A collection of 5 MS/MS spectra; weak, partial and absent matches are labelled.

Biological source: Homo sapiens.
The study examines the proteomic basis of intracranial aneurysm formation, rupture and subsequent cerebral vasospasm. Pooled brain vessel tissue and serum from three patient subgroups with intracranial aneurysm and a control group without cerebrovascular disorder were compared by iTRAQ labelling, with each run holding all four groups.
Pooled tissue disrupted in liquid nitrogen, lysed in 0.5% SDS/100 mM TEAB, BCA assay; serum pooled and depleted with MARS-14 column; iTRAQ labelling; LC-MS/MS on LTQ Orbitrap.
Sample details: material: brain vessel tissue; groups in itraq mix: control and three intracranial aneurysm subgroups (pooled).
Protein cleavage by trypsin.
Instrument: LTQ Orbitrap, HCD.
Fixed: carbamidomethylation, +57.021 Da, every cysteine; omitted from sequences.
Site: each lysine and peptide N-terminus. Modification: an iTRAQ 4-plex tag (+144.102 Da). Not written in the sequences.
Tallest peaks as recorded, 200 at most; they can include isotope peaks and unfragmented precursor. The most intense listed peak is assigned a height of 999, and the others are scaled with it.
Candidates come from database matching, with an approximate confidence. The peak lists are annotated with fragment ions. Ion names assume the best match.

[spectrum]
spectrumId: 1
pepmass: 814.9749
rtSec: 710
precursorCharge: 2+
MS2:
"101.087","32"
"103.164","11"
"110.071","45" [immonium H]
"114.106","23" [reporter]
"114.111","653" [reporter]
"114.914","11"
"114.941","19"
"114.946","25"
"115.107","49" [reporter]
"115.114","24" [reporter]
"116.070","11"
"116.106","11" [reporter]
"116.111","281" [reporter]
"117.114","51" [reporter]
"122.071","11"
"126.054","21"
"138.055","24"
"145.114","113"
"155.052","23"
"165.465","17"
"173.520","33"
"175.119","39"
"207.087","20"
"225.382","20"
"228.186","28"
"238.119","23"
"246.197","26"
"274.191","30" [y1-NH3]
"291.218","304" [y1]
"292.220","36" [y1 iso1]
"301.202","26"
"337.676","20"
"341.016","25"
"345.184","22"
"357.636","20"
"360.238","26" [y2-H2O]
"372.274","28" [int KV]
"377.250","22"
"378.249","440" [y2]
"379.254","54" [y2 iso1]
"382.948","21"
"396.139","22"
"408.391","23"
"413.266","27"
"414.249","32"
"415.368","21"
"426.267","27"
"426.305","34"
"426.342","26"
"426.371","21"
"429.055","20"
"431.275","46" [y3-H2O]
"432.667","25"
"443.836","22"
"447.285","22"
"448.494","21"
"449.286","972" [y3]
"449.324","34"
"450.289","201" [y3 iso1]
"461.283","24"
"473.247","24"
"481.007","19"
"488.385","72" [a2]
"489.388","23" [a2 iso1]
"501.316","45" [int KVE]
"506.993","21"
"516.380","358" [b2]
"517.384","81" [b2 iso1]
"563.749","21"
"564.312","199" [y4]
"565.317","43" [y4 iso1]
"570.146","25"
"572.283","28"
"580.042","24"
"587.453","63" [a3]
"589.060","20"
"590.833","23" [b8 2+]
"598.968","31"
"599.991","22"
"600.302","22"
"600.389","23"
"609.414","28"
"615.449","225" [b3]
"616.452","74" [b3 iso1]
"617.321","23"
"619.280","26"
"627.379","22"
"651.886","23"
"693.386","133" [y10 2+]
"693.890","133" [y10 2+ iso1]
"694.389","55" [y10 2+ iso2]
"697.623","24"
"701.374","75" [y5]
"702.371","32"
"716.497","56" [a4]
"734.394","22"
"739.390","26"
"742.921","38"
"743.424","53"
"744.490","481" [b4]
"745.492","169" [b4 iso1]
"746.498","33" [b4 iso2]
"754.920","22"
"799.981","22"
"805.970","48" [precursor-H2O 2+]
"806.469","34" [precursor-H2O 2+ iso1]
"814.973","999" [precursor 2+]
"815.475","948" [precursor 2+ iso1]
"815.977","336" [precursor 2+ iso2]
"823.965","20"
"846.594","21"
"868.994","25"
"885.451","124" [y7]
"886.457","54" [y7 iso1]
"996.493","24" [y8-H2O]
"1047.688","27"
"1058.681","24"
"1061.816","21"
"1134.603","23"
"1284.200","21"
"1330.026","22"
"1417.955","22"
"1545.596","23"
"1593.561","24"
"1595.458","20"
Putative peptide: VKVEPSHDASK (near certain)
Modified residues: only the fixed ones; Calculated mass: 1627.9259 Da; Precursor error: +5.7 ppm; Share of listed intensity explained: 80%; Protein match: Filamin-A (FLNA, P21333)

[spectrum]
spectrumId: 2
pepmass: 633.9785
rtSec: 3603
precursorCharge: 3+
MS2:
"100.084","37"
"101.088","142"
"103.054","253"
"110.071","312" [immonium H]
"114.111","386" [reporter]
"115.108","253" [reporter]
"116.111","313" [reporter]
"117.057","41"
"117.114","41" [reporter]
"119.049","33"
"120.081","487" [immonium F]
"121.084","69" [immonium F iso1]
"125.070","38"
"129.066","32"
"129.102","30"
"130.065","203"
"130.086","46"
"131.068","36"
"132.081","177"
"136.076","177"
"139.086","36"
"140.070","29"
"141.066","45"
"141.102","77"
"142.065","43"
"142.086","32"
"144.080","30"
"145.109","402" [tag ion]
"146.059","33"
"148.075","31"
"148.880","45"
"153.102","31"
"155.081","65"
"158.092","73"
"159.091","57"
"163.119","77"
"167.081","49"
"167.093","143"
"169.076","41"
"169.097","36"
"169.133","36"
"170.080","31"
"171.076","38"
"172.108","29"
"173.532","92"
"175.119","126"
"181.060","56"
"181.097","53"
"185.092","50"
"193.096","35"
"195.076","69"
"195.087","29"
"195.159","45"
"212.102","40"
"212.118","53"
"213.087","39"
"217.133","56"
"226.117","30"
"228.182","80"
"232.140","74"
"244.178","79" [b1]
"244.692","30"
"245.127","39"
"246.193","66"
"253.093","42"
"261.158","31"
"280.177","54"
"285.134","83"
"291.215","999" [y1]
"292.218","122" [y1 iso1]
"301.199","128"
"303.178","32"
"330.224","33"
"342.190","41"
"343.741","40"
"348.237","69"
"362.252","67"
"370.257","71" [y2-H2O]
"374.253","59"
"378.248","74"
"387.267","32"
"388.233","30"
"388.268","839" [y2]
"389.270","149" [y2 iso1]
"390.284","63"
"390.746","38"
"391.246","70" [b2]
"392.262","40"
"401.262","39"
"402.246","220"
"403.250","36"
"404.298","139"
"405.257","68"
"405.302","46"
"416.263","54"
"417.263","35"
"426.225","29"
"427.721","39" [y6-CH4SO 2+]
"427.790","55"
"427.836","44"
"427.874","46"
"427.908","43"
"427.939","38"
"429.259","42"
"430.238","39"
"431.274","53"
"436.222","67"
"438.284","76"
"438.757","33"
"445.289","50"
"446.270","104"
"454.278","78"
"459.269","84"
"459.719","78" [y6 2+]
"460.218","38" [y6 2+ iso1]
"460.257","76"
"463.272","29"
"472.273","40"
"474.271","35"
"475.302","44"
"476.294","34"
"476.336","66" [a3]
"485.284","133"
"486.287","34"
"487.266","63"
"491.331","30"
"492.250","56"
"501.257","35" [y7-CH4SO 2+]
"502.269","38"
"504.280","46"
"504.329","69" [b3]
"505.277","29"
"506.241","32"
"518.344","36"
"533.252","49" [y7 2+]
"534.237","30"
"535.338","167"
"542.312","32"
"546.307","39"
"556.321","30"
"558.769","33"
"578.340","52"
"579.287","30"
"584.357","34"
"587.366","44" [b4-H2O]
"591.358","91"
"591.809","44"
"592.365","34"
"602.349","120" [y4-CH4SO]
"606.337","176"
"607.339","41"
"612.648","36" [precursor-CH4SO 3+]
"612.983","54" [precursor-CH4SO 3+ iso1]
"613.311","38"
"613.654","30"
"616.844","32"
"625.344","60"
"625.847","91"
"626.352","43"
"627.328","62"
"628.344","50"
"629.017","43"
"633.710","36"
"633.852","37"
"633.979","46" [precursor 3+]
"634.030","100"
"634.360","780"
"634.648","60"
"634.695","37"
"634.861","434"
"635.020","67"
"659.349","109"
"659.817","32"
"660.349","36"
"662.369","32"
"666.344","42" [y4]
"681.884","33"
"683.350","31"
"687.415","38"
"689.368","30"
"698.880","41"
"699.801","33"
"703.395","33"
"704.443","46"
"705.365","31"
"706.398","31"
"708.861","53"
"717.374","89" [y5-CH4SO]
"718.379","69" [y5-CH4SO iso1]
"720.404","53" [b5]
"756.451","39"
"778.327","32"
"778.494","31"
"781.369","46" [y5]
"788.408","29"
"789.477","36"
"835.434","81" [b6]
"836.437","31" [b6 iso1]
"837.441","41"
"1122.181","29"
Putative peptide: VFITDDFHDM[+15.9949]MPK (toss-up); alternatively VFITDDFHDMM[+15.9949]PK (toss-up)
Same sequence; the site is what is uncertain.
Protein match: Endoplasmin (HSP90B1, P14625)

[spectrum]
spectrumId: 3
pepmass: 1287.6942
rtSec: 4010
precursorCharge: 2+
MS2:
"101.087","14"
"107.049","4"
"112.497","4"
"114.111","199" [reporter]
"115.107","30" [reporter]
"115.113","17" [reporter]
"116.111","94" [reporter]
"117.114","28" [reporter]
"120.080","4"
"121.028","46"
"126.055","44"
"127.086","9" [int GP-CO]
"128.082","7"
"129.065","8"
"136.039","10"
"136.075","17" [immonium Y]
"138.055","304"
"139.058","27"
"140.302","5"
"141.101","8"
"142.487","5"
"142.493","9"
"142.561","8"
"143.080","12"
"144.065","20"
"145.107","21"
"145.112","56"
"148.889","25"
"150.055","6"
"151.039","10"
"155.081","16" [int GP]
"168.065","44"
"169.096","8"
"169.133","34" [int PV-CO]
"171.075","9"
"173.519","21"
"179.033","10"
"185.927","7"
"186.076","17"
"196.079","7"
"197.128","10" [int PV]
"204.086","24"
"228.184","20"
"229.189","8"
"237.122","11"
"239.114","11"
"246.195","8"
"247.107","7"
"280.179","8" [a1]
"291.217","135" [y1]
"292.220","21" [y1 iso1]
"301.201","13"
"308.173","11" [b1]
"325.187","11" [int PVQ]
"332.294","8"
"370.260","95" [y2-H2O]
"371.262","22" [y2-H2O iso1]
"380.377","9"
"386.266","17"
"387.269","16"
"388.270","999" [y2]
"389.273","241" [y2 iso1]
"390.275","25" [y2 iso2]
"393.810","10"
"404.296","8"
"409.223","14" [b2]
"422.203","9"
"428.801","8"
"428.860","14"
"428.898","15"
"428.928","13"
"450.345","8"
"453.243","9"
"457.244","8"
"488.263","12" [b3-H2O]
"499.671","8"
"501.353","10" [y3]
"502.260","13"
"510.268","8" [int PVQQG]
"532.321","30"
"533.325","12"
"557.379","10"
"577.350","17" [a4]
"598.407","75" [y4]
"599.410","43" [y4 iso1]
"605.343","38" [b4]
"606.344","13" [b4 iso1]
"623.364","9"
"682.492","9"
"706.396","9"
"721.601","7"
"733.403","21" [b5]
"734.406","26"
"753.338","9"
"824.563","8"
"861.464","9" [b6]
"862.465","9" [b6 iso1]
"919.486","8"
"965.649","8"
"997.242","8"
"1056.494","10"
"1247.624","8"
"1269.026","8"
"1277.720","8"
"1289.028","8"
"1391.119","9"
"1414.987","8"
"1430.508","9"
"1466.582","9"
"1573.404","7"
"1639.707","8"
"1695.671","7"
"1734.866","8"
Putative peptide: YTPVQQGPVGVNVTYGGDPIPK (very likely)
Modified residues: only the fixed ones; Calculated mass: 2573.3733 Da; Precursor error: +0.2 ppm; Share of listed intensity explained: 63%; Protein match: Filamin-A (FLNA, P21333)

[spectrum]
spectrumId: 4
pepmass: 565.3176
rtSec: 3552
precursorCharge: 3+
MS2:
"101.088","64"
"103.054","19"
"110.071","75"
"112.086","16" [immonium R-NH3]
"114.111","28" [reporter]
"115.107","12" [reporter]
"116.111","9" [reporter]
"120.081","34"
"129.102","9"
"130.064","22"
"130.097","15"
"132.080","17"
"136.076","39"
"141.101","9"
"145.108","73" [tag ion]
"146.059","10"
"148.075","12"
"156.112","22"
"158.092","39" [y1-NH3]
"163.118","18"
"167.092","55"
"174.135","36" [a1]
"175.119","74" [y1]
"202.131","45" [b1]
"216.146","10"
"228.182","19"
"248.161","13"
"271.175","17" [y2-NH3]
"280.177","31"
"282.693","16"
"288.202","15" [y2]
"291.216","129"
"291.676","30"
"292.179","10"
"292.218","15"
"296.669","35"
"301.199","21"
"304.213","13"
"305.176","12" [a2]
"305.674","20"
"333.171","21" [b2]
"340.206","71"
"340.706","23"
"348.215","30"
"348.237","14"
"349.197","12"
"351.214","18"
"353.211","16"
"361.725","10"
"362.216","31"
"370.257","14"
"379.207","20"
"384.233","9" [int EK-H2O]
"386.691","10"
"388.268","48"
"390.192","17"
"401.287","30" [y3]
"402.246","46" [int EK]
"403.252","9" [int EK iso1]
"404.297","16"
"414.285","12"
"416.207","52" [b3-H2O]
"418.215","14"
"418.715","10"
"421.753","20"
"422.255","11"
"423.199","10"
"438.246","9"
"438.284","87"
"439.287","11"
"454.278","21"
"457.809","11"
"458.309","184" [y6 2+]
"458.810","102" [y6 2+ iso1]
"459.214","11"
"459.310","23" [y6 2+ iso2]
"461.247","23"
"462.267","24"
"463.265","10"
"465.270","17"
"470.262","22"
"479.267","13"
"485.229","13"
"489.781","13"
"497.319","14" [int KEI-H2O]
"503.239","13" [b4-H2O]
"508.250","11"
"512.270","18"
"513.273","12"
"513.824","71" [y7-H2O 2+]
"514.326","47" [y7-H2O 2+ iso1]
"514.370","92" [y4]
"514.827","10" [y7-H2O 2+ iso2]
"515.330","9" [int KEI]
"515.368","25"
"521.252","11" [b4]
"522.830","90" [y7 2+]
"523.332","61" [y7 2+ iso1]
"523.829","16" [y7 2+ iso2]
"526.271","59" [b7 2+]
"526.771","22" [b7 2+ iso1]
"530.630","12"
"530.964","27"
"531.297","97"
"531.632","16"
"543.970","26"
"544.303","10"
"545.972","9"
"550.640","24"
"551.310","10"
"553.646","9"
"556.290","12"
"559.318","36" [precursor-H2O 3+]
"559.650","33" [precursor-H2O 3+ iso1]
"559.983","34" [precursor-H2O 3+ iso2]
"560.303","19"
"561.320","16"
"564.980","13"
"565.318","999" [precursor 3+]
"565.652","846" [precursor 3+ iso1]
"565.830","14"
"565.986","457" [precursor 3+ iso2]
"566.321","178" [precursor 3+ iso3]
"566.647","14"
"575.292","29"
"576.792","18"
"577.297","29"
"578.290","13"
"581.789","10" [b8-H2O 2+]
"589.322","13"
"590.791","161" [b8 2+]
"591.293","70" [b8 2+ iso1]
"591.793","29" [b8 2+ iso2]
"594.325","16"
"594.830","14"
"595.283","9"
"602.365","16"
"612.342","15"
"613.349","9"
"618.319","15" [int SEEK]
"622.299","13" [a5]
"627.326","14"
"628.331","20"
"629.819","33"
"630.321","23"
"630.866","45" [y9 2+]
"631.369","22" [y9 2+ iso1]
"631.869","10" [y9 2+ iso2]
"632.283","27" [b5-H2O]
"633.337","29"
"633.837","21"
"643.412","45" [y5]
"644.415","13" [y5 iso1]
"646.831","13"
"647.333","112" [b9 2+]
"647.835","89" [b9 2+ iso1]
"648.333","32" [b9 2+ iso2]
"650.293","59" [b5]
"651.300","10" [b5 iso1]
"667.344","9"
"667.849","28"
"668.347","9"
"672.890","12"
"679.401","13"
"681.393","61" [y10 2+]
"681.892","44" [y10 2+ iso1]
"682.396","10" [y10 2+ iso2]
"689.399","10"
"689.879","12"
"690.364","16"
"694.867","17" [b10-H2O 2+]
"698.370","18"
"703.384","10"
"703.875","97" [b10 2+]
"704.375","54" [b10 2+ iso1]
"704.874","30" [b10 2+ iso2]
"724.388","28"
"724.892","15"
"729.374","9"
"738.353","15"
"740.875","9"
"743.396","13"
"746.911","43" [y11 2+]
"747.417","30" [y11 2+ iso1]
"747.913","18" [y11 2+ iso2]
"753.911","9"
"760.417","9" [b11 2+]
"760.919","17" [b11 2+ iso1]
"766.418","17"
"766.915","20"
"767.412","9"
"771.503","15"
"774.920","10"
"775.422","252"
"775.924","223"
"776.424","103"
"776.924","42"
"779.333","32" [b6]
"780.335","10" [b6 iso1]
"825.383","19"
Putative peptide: GMTSEEKEILIR (near certain)
Modified residues: only the fixed ones; Calculated mass: 1692.9324 Da; Precursor error: -0.8 ppm; Share of listed intensity explained: 62%; Protein match: Periostin (POSTN, Q15063)

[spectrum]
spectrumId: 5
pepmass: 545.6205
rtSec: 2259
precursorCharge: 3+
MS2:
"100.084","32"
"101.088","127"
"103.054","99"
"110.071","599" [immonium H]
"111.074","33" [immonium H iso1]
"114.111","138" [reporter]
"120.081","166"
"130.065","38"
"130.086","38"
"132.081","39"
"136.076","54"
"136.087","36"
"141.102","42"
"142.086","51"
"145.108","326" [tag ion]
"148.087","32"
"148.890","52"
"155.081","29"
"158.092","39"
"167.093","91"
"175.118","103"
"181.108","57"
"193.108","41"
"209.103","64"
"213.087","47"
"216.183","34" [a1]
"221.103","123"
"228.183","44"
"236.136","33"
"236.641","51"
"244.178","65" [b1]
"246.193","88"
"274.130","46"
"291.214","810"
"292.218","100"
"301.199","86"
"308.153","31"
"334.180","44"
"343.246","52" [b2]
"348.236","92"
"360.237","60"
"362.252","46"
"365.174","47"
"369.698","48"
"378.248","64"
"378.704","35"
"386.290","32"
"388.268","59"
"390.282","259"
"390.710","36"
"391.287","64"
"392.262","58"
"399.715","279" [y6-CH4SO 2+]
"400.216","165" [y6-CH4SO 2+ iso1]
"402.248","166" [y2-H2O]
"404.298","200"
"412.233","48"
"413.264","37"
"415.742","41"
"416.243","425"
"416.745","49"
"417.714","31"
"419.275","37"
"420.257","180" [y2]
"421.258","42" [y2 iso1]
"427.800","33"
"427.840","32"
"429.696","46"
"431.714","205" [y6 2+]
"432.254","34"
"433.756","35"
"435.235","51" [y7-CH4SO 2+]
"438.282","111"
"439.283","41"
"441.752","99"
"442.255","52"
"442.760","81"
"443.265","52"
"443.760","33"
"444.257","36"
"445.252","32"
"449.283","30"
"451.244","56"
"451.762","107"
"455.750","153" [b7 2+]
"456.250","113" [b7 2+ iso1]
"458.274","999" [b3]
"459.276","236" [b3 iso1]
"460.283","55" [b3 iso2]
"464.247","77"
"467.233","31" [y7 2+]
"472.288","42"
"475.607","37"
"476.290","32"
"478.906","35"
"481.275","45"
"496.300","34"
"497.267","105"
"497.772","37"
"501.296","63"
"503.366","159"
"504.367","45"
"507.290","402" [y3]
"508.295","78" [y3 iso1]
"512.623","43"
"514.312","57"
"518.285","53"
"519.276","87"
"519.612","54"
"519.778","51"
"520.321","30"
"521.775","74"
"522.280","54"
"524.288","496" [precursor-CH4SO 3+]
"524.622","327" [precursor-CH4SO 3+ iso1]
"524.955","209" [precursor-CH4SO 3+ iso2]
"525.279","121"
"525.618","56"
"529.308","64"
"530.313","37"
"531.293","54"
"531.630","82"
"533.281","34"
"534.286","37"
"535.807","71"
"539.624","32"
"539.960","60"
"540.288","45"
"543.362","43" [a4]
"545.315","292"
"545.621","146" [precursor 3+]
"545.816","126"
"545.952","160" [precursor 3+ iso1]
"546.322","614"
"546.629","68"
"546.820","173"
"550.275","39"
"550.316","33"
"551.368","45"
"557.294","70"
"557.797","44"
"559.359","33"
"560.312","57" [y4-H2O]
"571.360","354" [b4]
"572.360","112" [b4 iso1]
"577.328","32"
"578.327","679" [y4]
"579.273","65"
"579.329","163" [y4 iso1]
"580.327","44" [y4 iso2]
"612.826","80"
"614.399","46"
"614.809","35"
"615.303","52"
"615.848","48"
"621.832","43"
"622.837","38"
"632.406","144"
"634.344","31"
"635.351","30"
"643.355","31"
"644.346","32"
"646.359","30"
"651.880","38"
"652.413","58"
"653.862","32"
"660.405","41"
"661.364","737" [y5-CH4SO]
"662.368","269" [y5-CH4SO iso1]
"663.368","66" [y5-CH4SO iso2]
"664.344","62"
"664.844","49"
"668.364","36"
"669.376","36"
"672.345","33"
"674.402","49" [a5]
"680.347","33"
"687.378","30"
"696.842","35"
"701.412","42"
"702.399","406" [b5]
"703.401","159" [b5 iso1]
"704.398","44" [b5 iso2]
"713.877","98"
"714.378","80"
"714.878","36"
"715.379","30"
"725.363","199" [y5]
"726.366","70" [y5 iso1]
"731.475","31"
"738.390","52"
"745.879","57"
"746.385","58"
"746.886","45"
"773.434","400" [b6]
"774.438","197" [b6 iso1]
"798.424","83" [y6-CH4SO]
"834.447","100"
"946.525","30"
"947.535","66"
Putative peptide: VVDLMAHM[+15.9949]ASKE (near certain)
Modified residues: oxidation on M8; Calculated mass: 1633.8411 Da; Precursor error: -0.9 ppm; Share of listed intensity explained: 48%; Protein match: Glyceraldehyde-3-phosphate dehydrogenase (GAPDH, P04406)